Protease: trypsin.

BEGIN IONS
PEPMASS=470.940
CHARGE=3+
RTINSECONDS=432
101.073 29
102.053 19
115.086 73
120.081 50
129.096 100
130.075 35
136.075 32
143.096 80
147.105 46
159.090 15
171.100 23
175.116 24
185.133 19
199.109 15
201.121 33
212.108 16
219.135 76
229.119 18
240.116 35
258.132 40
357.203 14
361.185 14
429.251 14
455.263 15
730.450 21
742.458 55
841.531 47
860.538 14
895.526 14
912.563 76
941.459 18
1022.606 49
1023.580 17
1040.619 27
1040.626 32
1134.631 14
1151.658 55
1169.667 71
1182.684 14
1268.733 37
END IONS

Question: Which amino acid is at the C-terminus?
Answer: That is lysine (K).

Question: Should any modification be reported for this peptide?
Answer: No modifications to list.

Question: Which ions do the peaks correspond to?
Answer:
- 912.56: y8
- 115.09: a2
- 1169.67: y10
- 742.46: y6
- 1151.66: y10-H2O
- 1022.61: y9-H2O
- 841.53: y7
- 1268.73: y11
- 1040.62: y9

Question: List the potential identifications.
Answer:
#1 AAVEQAVTRPIQK (prob. 0.99)

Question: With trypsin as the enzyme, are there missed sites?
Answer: No site was missed.